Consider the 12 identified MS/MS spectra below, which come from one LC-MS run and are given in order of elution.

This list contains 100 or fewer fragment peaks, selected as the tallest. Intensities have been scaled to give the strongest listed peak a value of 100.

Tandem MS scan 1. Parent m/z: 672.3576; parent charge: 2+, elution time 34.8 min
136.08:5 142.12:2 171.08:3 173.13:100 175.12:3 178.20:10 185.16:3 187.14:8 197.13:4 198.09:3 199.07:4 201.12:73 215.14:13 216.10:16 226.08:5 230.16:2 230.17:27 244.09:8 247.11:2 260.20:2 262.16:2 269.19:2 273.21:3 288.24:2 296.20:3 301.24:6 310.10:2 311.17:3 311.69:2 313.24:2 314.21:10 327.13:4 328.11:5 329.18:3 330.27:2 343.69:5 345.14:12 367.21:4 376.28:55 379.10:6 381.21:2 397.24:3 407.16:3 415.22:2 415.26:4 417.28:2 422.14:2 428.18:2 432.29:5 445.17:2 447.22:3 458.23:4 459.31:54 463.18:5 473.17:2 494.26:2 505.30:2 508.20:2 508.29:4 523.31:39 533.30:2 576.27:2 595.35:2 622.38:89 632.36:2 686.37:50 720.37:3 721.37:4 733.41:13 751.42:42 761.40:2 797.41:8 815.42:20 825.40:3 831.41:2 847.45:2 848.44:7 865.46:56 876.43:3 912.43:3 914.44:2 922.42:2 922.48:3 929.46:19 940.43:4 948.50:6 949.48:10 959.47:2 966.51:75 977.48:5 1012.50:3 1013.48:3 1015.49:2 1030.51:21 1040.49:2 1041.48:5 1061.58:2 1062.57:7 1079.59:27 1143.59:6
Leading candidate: TVITNEYM[Oxidation]K[TMT6plex]
Probability: 99%
Alternatives: none close
Matched intensity: 76%; Cleavages seen: 7 of 8
Peaks accounted for: 136.08: immonium Y; 173.13: a_2+; 201.12: b_2+; 230.17: whole tag; 296.20: b_3-H2O+; 311.17: ITN-H2O internal; 314.21: b_3+; 327.13: TNE-H2O internal; 329.18: ITN internal; 345.14: TNE internal; 376.28: y_1+; 397.24: b_4-H2O+; 407.16: NEY internal; 415.26: b_4+; 458.23: ITNE internal; 459.31: y_2-CH4SO+; 505.30: y_2-H2O+; 508.20: TNEY internal; 523.31: y_2+; 622.38: y_3-CH4SO+; 686.37: y_3+; 751.42: y_4-CH4SO+; 797.41: y_4-H2O+; 815.42: y_4+; 865.46: y_5-CH4SO+; 912.43: y_5-NH3+; 929.46: y_5+; 966.51: y_6-CH4SO+; 1012.50: y_6-H2O+; 1013.48: y_6-NH3+; 1030.51: y_6+; 1079.59: y_7-CH4SO+; 1143.59: y_7+

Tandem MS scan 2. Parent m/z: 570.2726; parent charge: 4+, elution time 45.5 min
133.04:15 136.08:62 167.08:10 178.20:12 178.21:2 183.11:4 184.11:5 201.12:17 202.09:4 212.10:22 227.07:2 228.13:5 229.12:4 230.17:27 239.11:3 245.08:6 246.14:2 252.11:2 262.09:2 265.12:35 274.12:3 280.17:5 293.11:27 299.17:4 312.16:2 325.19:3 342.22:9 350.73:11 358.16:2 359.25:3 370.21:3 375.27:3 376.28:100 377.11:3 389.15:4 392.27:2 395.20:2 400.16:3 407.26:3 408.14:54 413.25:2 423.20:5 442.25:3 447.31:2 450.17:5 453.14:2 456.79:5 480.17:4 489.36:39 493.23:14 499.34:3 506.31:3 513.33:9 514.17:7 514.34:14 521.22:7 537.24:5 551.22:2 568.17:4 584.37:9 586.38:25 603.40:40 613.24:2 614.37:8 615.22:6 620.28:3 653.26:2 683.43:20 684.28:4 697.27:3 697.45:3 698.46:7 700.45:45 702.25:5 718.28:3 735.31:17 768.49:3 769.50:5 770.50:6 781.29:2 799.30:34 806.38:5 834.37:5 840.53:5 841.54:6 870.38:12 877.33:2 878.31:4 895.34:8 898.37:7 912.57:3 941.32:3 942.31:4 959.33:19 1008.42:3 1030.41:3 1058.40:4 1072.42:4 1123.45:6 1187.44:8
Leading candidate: YEDIC[Carbamidomethyl]PSTHNM[Oxidation]DVPNIK[TMT6plex]
Probability: 85%
Alternatives: none close
Matched intensity: 64%; Cleavages seen: 7 of 16
Peaks accounted for: 133.04: immonium C(cam); 136.08: immonium Y; 184.11: PN-CO internal; 201.12: DI-CO internal; 212.10: PN internal; 227.07: ED-H2O internal; 228.13: NI internal; 229.12: DI internal; 230.17: whole tag; 239.11: TH internal; 245.08: ED internal; 252.11: HN internal; 262.09: NM[Oxidation] internal; 265.12: a_2+; 274.12: IC[Carbamidomethyl] internal; 293.11: b_2+; 312.16: DVP internal; 325.19: PNI internal; 342.22: y_4-NH3++; 350.73: y_4++; 358.16: EDI internal; 359.25: y_1-NH3+; 376.28: y_1+; 377.11: NM[Oxidation]D internal; 389.15: DIC[Carbamidomethyl] internal; 408.14: b_3+; 423.20: PSTH internal; 489.36: y_2+; 493.23: a_4+; 514.17: HNM[Oxidation]D internal; 521.22: b_4+; 537.24: PSTHN internal; 586.38: y_3-NH3+; 603.40: y_3+; 683.43: y_4-NH3+; 684.28: PSTHNM[Oxidation] internal; 700.45: y_4+

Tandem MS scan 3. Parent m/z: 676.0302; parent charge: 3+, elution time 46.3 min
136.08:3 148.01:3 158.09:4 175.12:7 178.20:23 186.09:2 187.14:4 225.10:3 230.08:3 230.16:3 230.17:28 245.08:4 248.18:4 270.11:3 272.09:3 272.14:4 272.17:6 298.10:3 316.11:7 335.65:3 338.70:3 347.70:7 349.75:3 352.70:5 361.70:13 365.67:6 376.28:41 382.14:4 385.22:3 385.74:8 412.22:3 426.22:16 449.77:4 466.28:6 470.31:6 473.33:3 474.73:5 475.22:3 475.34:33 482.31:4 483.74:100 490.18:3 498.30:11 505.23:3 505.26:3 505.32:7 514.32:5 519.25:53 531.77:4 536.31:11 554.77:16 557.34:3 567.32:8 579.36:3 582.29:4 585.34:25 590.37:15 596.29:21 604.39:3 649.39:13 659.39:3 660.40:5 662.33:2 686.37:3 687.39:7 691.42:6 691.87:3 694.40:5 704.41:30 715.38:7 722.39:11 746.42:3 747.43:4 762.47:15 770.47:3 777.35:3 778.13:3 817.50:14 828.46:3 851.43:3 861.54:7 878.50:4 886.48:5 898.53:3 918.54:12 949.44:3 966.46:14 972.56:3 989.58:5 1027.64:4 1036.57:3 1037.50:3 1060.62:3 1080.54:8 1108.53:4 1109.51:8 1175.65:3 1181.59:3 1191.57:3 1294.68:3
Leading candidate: RDLLSHEDAATLNDVK[TMT6plex]
Probability: 99%
Alternatives: none close
Matched intensity: 67%; Cleavages seen: 14 of 15
Peaks accounted for: 225.10: SH internal; 230.08: ND internal; 230.17: whole tag; 245.08: ED internal; 272.14: b_2+; 298.10: EDA-H2O internal; 316.11: EDA internal; 352.70: b_6-H2O++; 361.70: b_6++; 376.28: y_1+; 382.14: HED internal; 385.22: b_3+; 426.22: b_7++; 470.31: a_4+; 474.73: b_8-H2O++; 475.22: b_8-NH3++; 475.34: y_2+; 483.74: b_8++; 498.30: b_4+; 519.25: b_9++; 554.77: b_10++; 557.34: a_5+; 567.32: b_5-H2O+; 585.34: b_5+; 590.37: y_3+; 596.29: b_11-H2O++; 687.39: y_4-NH3+; 694.40: a_6+; 704.41: y_4+; 722.39: b_6+; 817.50: y_5+; 851.43: b_7+; 918.54: y_6+; 949.44: b_8-NH3+; 966.46: b_8+; 972.56: y_7-NH3+; 989.58: y_7+; 1037.50: b_9+; 1060.62: y_8+; 1080.54: a_10+; 1108.53: b_10+; 1175.65: y_9+; 1191.57: b_11-H2O+

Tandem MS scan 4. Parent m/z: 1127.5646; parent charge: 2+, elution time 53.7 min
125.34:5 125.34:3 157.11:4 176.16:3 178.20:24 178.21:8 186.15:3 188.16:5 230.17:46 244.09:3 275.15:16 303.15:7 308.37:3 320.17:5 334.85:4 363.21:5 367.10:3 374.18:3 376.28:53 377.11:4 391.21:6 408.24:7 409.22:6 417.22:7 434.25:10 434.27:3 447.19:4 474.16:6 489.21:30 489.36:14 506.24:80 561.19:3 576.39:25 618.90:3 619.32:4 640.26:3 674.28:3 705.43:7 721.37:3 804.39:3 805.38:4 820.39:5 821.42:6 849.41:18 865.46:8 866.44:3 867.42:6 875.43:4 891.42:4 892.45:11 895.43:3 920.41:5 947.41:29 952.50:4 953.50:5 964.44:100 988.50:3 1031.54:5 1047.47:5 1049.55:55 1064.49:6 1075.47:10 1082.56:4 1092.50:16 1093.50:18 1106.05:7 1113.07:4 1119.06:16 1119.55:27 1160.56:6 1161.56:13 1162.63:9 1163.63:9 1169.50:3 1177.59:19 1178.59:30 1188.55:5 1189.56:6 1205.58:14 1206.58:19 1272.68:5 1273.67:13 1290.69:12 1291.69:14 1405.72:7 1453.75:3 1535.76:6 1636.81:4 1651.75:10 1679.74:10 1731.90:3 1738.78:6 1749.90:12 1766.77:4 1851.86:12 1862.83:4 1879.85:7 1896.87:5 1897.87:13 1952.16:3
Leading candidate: RYADLTEDQLPSC[Carbamidomethyl]ESLK[TMT6plex]
Probability: 99%
Alternatives: none close
Matched intensity: 68%; Cleavages seen: 14 of 16
Peaks accounted for: 230.17: whole tag; 244.09: DQ internal; 303.15: b_2-NH3+; 320.17: b_2+; 363.21: a_3+; 374.18: b_3-NH3+; 376.28: y_1+; 377.11: SC[Carbamidomethyl]E internal; 391.21: b_3+; 474.16: PSC[Carbamidomethyl]E internal; 489.21: b_4-NH3+; 489.36: y_2+; 506.24: b_4+; 561.19: PSC[Carbamidomethyl]ES internal; 576.39: y_3+; 619.32: b_5+; 674.28: PSC[Carbamidomethyl]ESL internal; 705.43: y_4+; 821.42: a_7+; 849.41: b_7+; 865.46: y_5+; 866.44: y_13-NH3++; 947.41: b_8-NH3+; 952.50: y_6+; 964.44: b_8+; 1031.54: y_7-H2O+; 1049.55: y_7+; 1064.49: a_9+; 1075.47: b_9-NH3+; 1092.50: b_9+; 1093.50: b_9+ M+1; 1119.06: precursor-NH3++; 1119.55: precursor-NH3++ M+1; 1162.63: y_8+; 1163.63: y_8+ M+1; 1177.59: a_10+; 1188.55: b_10-NH3+; 1189.56: b_10-NH3+ M+1; 1205.58: b_10+; 1206.58: b_10+ M+1; 1272.68: y_9-H2O+; 1273.67: y_9-NH3+; 1290.69: y_9+; 1291.69: y_9+ M+1; 1405.72: y_10+

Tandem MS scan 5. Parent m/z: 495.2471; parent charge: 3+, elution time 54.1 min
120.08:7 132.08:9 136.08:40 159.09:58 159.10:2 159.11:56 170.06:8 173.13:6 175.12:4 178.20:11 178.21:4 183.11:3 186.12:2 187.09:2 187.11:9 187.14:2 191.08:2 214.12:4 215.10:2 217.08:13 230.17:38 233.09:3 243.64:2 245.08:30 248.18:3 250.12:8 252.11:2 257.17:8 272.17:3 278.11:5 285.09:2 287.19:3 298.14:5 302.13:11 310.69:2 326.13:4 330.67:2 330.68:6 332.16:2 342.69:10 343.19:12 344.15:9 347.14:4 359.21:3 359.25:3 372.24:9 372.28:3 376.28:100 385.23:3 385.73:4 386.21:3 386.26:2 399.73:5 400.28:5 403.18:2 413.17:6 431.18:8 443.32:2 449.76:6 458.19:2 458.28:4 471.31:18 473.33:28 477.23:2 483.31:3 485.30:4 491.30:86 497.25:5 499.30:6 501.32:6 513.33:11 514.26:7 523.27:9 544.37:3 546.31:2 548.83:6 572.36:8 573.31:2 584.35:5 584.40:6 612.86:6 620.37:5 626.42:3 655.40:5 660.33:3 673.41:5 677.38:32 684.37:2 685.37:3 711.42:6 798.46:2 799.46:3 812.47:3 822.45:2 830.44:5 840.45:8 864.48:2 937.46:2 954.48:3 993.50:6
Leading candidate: SVDEVNYWDK[TMT6plex]
Probability: 99%
Alternatives: none close
Matched intensity: 59%; Cleavages seen: 7 of 9
Peaks accounted for: 136.08: immonium Y; 159.09: immonium W; 159.11: a_2+; 186.12: VN-CO internal; 187.11: b_2+; 214.12: VN internal; 215.10: VD internal; 217.08: DE-CO internal; 230.17: whole tag; 245.08: DE internal; 250.12: NY-CO internal; 278.11: NY internal; 302.13: b_3+; 326.13: VDE-H2O internal; 330.68: y_3-NH3++; 344.15: VDE internal; 359.25: y_1-NH3+; 376.28: y_1+; 403.18: a_4+; 413.17: b_4-H2O+; 431.18: b_4+; 458.19: DEVN internal; 491.30: y_2+; 677.38: y_3+; 937.46: y_5-NH3+; 954.48: y_5+

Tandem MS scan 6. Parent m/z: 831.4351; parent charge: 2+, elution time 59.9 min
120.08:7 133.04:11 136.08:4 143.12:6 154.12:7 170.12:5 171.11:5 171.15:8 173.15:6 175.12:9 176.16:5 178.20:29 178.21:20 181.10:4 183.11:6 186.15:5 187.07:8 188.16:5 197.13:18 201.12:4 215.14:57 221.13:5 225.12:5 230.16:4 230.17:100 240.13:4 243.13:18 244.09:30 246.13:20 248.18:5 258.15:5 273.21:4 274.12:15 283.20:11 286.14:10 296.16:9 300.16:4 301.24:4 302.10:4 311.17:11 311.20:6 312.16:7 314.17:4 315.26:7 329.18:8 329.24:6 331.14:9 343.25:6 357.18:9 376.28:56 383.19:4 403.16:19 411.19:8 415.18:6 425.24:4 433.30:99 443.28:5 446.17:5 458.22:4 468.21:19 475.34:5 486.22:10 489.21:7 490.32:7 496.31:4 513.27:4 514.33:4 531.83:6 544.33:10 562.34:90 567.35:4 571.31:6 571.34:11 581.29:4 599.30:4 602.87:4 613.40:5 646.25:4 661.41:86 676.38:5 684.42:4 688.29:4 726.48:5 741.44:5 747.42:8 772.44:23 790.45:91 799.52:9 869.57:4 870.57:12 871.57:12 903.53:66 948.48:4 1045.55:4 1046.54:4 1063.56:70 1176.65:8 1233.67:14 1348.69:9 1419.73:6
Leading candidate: EIADGLC[Carbamidomethyl]LEVEGK[TMT6plex]
Probability: 99%
Alternatives: none close
Matched intensity: 73%; Cleavages seen: 11 of 12
Peaks accounted for: 133.04: immonium C(cam); 143.12: GL-CO internal; 171.11: GL internal; 187.07: AD internal; 215.14: a_2+; 225.12: b_2-H2O+; 230.17: whole tag; 243.13: b_2+; 244.09: ADG internal; 246.13: LC[Carbamidomethyl]-CO internal; 274.12: LC[Carbamidomethyl] internal; 286.14: DGL internal; 296.16: b_3-H2O+; 300.16: IAD internal; 314.17: b_3+; 331.14: GLC[Carbamidomethyl] internal; 357.18: IADG internal; 376.28: y_1+; 403.16: C[Carbamidomethyl]LE internal; 411.19: b_4-H2O+; 415.18: EVEG internal; 433.30: y_2+; 446.17: DGLC[Carbamidomethyl] internal; 458.22: a_5+; 468.21: b_5-H2O+; 486.22: b_5+; 544.33: y_3-H2O+; 562.34: y_3+; 571.31: a_6+; 581.29: b_6-H2O+; 599.30: b_6+; 661.41: y_4+; 772.44: y_5-H2O+; 790.45: y_5+; 903.53: y_6+; 1045.55: y_7-H2O+; 1046.54: y_7-NH3+; 1063.56: y_7+; 1176.65: y_8+; 1233.67: y_9+; 1348.69: y_10+; 1419.73: y_11+

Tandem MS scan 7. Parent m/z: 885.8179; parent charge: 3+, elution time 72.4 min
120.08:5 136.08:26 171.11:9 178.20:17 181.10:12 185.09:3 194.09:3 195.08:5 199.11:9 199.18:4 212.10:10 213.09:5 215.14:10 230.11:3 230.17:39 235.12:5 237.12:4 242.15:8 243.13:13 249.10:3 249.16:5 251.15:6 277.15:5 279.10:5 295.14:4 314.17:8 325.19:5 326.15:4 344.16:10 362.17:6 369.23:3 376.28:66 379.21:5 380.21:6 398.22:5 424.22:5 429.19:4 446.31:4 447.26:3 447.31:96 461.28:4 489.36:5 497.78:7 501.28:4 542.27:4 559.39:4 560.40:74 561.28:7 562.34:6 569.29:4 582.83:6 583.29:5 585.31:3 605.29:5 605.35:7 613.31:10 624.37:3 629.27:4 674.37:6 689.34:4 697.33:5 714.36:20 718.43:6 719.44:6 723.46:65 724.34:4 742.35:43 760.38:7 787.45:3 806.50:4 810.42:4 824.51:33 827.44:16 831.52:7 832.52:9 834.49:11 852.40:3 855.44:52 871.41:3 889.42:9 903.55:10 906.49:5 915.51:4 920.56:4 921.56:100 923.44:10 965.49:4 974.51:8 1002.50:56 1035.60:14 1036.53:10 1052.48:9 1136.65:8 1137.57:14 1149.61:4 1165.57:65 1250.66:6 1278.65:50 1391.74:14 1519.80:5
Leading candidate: LEAYQHLFYLLQTNPTYLAK[TMT6plex]
Probability: 99%
Alternatives: none close
Matched intensity: 79%; Cleavages seen: 17 of 19
Peaks accounted for: 120.08: immonium F; 136.08: immonium Y; 171.11: PT-CO internal; 181.10: PT-H2O internal; 199.11: PT internal; 212.10: NP internal; 215.14: a_2+; 230.11: QT internal; 230.17: whole tag; 242.15: LQ internal; 243.13: b_2+; 249.16: YL-CO internal; 251.15: HL internal; 277.15: YL internal; 314.17: b_3+; 344.16: PTY-H2O internal; 362.17: PTY internal; 376.28: y_1+; 379.21: QHL internal; 398.22: HLF internal; 424.22: LFY internal; 429.19: YQH internal; 447.31: y_2+; 461.28: y_6++; 542.27: YQHL internal; 560.40: y_3+; 561.28: HLFY internal; 583.29: b_9++; 605.29: b_5+; 714.36: a_6+; 723.46: y_4+; 724.34: b_6-H2O+; 742.35: b_6+; 806.50: y_5-H2O+; 824.51: y_5+; 827.44: a_7+; 855.44: b_7+; 903.55: y_6-H2O+; 921.56: y_6+; 974.51: a_8+; 1002.50: b_8+; 1035.60: y_7+; 1136.65: y_8+; 1137.57: a_9+; 1165.57: b_9+; 1250.66: a_10+; 1278.65: b_10+; 1391.74: b_11+; 1519.80: b_12+

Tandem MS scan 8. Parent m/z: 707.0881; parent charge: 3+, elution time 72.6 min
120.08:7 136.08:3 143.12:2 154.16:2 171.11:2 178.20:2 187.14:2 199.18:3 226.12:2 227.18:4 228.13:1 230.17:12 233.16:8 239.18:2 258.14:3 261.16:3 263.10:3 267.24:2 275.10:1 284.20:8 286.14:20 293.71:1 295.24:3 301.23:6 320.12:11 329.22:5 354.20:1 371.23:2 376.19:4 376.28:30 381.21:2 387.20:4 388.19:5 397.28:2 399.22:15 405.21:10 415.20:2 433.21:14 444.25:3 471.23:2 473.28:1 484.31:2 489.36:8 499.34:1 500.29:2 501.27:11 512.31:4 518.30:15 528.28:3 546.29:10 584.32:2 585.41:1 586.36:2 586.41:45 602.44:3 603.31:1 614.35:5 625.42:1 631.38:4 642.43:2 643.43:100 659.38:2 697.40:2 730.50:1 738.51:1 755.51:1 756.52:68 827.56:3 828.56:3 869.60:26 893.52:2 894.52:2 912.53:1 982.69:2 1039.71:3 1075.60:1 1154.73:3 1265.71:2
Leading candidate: RAGADIIITYFAPQLLK[TMT6plex]
Probability: 85%
Alternatives: none close
Matched intensity: 14%; Cleavages seen: 8 of 16
Peaks accounted for: 120.08: immonium F; 136.08: immonium Y; 230.17: whole tag; 376.28: y_1+; 471.23: b_5+; 489.36: y_2+; 584.32: b_6+; 602.44: y_3+; 697.40: b_7+; 730.50: y_4+; 827.56: y_5+; 828.56: y_5+ M+1; 893.52: b_9-H2O+; 894.52: b_9-H2O+ M+1

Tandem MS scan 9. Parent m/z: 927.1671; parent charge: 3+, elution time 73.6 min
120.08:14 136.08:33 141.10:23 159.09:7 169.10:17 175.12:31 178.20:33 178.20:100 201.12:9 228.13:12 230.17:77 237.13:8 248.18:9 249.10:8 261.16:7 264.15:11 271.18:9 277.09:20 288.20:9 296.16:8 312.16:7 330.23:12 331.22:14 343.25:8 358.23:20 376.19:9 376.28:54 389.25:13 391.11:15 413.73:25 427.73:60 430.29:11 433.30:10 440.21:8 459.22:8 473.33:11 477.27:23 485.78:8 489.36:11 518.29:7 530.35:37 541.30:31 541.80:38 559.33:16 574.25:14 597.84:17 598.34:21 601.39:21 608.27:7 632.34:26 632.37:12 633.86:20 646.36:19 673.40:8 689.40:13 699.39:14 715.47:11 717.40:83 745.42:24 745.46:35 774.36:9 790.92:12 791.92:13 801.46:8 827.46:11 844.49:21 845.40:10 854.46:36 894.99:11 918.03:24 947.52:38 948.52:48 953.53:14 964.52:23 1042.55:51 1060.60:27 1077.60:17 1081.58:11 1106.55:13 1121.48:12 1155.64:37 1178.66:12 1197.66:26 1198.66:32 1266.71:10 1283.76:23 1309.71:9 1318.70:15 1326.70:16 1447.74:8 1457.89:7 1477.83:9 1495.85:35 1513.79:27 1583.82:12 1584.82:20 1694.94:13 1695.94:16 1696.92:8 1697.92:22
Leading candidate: [TMT6plex]-TVESAHVQLAWEHISDLASSVLR selected as M+2
Probability: 99%
Alternatives: none close
Matched intensity: 41%; Cleavages seen: 17 of 22
Peaks accounted for: 159.09: immonium W; 175.12: y_1+; 230.17: whole tag; 271.18: y_2-NH3+; 288.20: y_2+; 331.22: b_1+; 427.73: b_6++; 430.29: b_2+; 477.27: b_7++; 541.30: b_8++; 541.80: b_8++ M+1; 559.33: b_3+; 597.84: b_9++; 598.34: b_9++ M+1; 632.37: y_6+; 646.36: b_4+; 689.40: a_5+; 699.39: b_5-H2O+; 717.40: b_5+; 745.46: y_7+; 790.92: b_12++; 854.46: b_6+; 947.52: y_9+; 948.52: y_9+ M+1; 953.53: b_7+; 1060.60: y_10+; 1081.58: b_8+; 1197.66: y_11+; 1198.66: y_11+ M+1; 1326.70: y_12+; 1583.82: y_14+; 1584.82: y_14+ M+1

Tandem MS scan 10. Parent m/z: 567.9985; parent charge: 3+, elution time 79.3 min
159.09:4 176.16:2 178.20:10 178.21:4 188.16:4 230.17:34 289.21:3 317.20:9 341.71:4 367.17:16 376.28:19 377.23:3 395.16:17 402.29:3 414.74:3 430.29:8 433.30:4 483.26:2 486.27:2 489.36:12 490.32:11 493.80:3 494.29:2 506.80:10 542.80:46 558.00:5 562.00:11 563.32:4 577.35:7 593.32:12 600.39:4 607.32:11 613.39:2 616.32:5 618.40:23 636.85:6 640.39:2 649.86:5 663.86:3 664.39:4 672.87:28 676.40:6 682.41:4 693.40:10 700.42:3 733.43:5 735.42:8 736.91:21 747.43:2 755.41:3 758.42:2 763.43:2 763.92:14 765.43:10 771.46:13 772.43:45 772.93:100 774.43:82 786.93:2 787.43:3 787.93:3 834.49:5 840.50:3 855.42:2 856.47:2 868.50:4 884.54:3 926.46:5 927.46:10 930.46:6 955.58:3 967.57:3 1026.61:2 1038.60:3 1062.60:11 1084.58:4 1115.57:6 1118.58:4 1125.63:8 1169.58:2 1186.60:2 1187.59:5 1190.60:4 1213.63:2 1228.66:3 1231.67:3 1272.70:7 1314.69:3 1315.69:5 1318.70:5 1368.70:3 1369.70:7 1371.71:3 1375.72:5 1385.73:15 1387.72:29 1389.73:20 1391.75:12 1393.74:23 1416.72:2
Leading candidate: [TMT6plex]-SIFSAVLDELK[TMT6plex] + a sodium ion in place of a proton (+21.982 Da) (site open)
Probability: 90%
Alternatives: none close
Peaks accounted for: 230.17: whole tag; 289.21: a_1+; 317.20: b_1+; 376.28: y_1+; 402.29: a_2+; 430.29: b_2+; 489.36: y_2+; 562.00: precursor-H2O+++; 563.32: y_8++; 577.35: b_3+; 600.39: y_3-H2O+; 618.40: y_3+; 636.85: y_9++; 664.39: b_4+; 693.40: y_10++; 735.42: b_5+; 755.41: y_4+; 834.49: b_6+; 868.50: y_5+; 967.57: y_6+; 1038.60: y_7+; 1084.58: b_8+; 1125.63: y_8+; 1213.63: b_9+; 1272.70: y_9+

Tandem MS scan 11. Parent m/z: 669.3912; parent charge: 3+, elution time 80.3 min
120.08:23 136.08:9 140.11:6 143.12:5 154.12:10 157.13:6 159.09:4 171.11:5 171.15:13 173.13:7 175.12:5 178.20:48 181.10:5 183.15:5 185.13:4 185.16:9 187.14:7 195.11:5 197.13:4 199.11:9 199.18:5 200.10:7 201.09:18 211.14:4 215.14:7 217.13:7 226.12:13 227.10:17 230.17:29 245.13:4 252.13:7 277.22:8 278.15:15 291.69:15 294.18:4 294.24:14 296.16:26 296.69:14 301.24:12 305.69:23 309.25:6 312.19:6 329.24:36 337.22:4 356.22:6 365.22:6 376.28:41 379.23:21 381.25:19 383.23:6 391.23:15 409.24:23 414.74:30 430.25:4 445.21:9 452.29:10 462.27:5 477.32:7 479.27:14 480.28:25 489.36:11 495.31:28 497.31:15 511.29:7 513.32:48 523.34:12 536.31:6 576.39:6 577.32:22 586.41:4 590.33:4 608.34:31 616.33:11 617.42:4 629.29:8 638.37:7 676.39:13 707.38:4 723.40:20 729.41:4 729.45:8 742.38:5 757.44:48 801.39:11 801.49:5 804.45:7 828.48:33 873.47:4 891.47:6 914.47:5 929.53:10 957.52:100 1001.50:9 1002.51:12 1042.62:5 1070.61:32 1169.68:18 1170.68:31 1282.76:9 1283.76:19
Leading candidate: [TMT6plex]-VPSPFAELVLPPTIAQP selected as M+1
Probability: 99%
Alternatives: none close
Matched intensity: 51%; Cleavages seen: 8 of 16
Peaks accounted for: 120.08: immonium F; 226.12: y_2-H2O+; 227.10: y_2-NH3+; 230.17: whole tag; 278.15: PPT-H2O internal; 294.18: PTI-H2O internal; 296.16: PPT internal; 301.24: a_1+; 312.19: PTI internal; 329.24: b_1+; 383.23: PTIA internal; 409.24: LPPT internal; 445.21: PFAE internal; 480.28: PPTIA internal; 495.31: b_3-H2O+; 511.29: y_5-H2O+; 513.32: b_3+; 608.34: y_6-H2O+; 629.29: PSPFAE internal; 723.40: y_7+; 729.45: a_5+; 757.44: b_5+; 828.48: b_6+; 929.53: a_7+; 957.52: b_7+; 1042.62: a_8+; 1070.61: b_8+; 1169.68: b_9+; 1170.68: b_9+ M+1; 1282.76: b_10+; 1283.76: b_10+ M+1

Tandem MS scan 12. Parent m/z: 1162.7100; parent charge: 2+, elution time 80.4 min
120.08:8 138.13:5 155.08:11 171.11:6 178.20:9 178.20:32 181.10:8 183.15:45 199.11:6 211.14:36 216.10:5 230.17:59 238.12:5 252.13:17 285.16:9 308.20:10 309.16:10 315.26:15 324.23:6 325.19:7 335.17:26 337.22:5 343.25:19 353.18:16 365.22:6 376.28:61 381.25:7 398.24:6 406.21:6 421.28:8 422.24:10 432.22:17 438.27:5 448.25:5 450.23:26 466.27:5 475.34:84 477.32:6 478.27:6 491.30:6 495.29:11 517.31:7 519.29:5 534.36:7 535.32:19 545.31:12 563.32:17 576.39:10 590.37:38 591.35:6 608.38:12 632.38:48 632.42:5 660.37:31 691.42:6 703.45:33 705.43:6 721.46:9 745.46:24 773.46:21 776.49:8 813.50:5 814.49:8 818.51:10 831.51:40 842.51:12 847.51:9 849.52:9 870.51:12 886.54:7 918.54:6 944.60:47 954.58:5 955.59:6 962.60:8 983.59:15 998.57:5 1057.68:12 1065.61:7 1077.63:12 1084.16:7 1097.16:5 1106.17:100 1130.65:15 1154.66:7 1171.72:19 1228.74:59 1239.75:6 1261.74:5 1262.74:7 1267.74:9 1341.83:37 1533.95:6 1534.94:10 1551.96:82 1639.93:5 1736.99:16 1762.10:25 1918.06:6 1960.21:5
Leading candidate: LPPGPTPLPIIGNILQIDVK[TMT6plex]
Probability: 99%
Alternatives: none close
Matched intensity: 75%; Cleavages seen: 18 of 19
Peaks accounted for: 155.08: PG internal; 171.11: IG internal; 181.10: PT-H2O internal; 183.15: a_2+; 199.11: PT internal; 211.14: b_2+; 230.17: whole tag; 252.13: PPG internal; 285.16: IGN internal; 308.20: b_3+; 324.23: LPI internal; 337.22: a_4+; 353.18: PGPT internal; 365.22: b_4+; 376.28: y_1+; 381.25: PIIG internal; 398.24: IIGN internal; 421.28: PLPI internal; 450.23: PPGPT internal; 475.34: y_2+; 495.29: PIIGN internal; 534.36: PLPII internal; 535.32: a_6+; 545.31: b_6-H2O+; 563.32: b_6+; 590.37: y_3+; 608.38: PIIGNI internal; 632.38: a_7+; 660.37: b_7+; 703.45: y_4+; 745.46: a_8+; 773.46: b_8+; 776.49: y_12++; 813.50: y_5-H2O+; 814.49: y_5-NH3+; 831.51: y_5+; 842.51: a_9+; 870.51: b_9+; 944.60: y_6+; 955.59: a_10+; 983.59: b_10+; 1057.68: y_7+; 1097.16: y_19-H2O++; 1106.17: y_19++; 1171.72: y_8+; 1228.74: y_9+; 1239.75: a_13+; 1267.74: b_13+; 1341.83: y_10+; 1533.95: y_12-H2O+; 1534.94: y_12-NH3+; 1551.96: y_12+; 1762.10: y_14+; 1960.21: y_16+

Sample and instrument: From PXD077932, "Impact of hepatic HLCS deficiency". Organism: Mus musculus. Experimental condition: run type: fraction series; material: liver; genotype: Hlcs floxed; time: 24 h fasted; tmt mix: eGFP-injected control and iCre-injected Hlcs liver knockout; fraction: 12. The sample was digested using trypsin. Instrument: Orbitrap Fusion Lumos, HCD.